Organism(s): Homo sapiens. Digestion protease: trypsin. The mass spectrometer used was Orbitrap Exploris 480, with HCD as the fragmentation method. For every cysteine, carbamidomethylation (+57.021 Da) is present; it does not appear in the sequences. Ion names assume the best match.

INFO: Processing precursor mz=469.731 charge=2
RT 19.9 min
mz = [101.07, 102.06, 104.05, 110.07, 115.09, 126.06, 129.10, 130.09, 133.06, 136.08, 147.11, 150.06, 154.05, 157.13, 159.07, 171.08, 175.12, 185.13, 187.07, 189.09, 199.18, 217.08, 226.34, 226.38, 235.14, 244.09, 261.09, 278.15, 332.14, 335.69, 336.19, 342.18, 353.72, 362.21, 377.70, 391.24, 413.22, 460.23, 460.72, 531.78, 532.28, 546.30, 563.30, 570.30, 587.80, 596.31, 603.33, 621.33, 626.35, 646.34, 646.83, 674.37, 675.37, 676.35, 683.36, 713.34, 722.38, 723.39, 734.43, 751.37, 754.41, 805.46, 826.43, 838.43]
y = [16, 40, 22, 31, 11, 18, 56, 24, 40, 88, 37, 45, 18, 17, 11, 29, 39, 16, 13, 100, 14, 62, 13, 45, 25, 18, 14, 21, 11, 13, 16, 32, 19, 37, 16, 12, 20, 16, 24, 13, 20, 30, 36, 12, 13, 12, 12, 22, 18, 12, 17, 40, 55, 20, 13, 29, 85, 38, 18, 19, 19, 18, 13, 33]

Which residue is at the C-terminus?
K, that is, lysine.

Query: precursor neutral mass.
Neutral mass = 2 × (m/z − 1.00728) = 937.447 Da.

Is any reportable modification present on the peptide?
No, nothing to report.

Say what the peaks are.
147.11 [y1]; 278.15 [y2]; 391.24 [y3]; 621.33 [y5]; 722.38 [y6]; 217.08 [b2]; 129.10 [y1-H2O]; 130.09 [y1-NH3]; 189.09 [a2]; 460.72 [precursor-H2O^2+]; 332.14 [internal-ETT]; 102.06 [Imm-E]; 104.05 [Imm-M]

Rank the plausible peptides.
SETTELMK (high, 99%)